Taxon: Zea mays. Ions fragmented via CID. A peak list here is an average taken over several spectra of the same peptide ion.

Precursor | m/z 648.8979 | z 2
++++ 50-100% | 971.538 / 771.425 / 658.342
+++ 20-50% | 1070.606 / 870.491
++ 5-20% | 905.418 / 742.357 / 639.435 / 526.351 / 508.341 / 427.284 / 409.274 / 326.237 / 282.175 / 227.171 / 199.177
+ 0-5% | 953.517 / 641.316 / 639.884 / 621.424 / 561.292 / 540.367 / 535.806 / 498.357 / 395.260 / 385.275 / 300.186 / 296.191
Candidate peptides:
- LIVTVLPSLGER (prob. 0.99)
Chemical formula: C59H105N15O17
Residues the ladder does not order: S8-R12
Peak assignments: a2 = 199.177, b2 = 227.171, int(VTV-H2O) = 282.175, int(VTV) = 300.186, b3 = 326.237, b4-H2O = 409.274, b4 = 427.284, a5 = 498.357, b5-H2O = 508.341, b5 = 526.351, y10++ = 535.806, y5 = 561.292, b6-H2O = 621.424, b6 = 639.435, precursor-H2O++ = 639.884, y6-NH3 = 641.316, y6 = 658.342, y7 = 771.425, y8 = 870.491, y9 = 971.538, y10 = 1070.606